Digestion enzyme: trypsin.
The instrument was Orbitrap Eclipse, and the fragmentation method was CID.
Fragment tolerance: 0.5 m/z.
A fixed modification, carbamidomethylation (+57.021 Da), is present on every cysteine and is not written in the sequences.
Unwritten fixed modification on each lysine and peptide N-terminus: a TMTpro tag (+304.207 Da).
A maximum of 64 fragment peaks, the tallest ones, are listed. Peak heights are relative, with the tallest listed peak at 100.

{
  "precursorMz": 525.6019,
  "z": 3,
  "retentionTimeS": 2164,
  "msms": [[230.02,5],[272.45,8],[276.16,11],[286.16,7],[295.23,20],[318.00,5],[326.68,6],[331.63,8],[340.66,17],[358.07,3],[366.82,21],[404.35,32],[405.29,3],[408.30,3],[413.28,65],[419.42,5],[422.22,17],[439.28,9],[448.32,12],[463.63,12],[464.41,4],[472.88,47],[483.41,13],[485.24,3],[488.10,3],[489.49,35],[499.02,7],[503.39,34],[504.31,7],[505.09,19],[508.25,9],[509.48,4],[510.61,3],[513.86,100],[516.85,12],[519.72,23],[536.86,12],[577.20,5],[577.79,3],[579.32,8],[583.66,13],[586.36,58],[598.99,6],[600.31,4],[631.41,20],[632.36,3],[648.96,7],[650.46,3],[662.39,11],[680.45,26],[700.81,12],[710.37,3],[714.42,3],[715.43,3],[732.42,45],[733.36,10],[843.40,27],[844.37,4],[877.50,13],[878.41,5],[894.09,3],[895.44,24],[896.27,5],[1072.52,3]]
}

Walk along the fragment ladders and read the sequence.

Neutral precursor mass: 1573.784 Da, from m/z 525.6019 at charge 3+.

y series, reading in from the C-terminus, initial value water plus a proton (19.018):
y2 276.16: +257.14 = tentatively A + W, or C(+57.02) + P, or E + Q, or R + T, order unknown
y3 404.35: +128.19 = Q
y4 503.39: +99.04 = V
y5 631.41: +128.02 = Q
y6 732.42: +101.01 = T
y7 895.44: +163.02 = Y
The whole peptide (MH+) lies 679.35 above the last y ion, matching an open gap

Starting from a proton (1.007), the b series reads from the N-terminus:
b1 419.42: +418.41 = N with the terminal +304.21
b2 579.32: +159.90 = C(+57.02)
b3 680.45: +101.13 = T
b4 843.40: +162.95 = Y
b6 1072.52: +229.12 = tentatively D + N, or Q + T, order unknown

The steps fix NCTYTQVQ<257.14>, where a mass stands for residues that they leave open.

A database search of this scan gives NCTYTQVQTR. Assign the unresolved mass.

257.14 Da is TR, whose residues add up to 257.149.
Peptide mass: 1573.784 Da (calculated).

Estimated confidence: 99%
Fragment matches: y2 = 276.16, y6++ = 366.82, y3 = 404.35, y3 M+1 = 405.29, b1 = 419.42, y7-H2O++ = 439.28, y7++ = 448.32, b5++ = 472.88, y4-H2O = 485.24, y8++ = 499.02, y4 = 503.39, y4 M+1 = 504.31, prec-H2O+++ = 519.72, b6++ = 536.86, b2 = 579.32, b7++ = 586.36, y5 = 631.41, y5 M+1 = 632.36, b8++ = 650.46, b3-H2O = 662.39, b3 = 680.45, b9++ = 700.81, y6-H2O = 714.42, y6-NH3 = 715.43, y6 = 732.42, y6 M+1 = 733.36, b4 = 843.40, b4 M+1 = 844.37, y7-H2O = 877.50, y7-H2O M+1 = 878.41, y7 = 895.44, y7 M+1 = 896.27, b6 = 1072.52